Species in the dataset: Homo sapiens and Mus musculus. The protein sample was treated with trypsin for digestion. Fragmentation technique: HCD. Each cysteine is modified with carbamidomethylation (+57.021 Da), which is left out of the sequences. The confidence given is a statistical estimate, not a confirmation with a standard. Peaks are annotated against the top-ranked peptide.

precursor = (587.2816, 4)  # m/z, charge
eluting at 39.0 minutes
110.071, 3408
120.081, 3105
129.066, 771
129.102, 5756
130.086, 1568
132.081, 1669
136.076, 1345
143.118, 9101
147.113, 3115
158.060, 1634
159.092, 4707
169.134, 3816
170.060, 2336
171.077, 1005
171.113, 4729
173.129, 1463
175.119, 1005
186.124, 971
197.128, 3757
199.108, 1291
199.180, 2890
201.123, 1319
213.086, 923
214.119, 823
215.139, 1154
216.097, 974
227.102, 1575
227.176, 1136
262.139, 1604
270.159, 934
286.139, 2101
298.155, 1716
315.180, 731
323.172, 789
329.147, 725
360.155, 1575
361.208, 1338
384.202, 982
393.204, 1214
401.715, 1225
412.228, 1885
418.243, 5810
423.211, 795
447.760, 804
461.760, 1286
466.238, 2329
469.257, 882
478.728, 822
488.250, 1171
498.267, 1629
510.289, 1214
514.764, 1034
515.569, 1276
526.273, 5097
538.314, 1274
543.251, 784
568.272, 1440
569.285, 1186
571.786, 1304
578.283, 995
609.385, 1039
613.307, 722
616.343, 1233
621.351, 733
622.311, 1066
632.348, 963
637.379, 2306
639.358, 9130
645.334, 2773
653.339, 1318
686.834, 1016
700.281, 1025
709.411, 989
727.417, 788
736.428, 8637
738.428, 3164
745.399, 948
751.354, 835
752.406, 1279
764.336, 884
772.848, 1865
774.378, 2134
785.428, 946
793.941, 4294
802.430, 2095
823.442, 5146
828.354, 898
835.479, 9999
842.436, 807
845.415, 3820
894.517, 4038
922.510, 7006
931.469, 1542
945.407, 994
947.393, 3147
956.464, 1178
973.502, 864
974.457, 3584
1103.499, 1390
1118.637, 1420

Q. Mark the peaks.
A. 129.102 y(1)-18; 159.092 Imm-W; 845.415 y(7); 974.457 y(8); 110.071 Imm-H; 147.113 y(1); 120.081 Imm-F; 645.334 y(5); 774.378 y(6); 802.430 b(6); 772.848 y(13)^2; 298.155 b(2)-17; 498.267 y(4); 262.139 y(2); 360.155 internal-PFD; 130.086 y(1)-17; 1103.499 y(9); 361.208 y(3); 571.786 b(9)^2; 515.569 y(13)^3; 401.715 b(6)^2; 393.204 b(6)-17^2; 488.250 internal-KPFD; 622.311 b(10)^2; 514.764 b(8)^2; 700.281 internal-PENTEE; 686.834 b(11)^2; 384.202 internal-FHV; 764.336 y(13)-17^2; 751.354 b(12)^2; 478.728 y(8)-18^2; 423.211 y(7)^2; 323.172 y(5)^2; 543.251 y(9)-18^2; 315.180 b(2); 613.307 b(10)-18^2

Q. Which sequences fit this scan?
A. WKKPFDPENTEEAEFHVDK
Certainty: confident, 98%
Likely interfering peptide: GLDPARVNVPVIGGHAGK (3+, m/z 586.33): 171.113 b(2); 286.139 b(3); 412.228 y(4); 526.273 y(6); 639.358 y(7); 738.428 y(8); 823.442 b(8); 835.479 y(9); 922.510 b(9); 1118.637 b(11)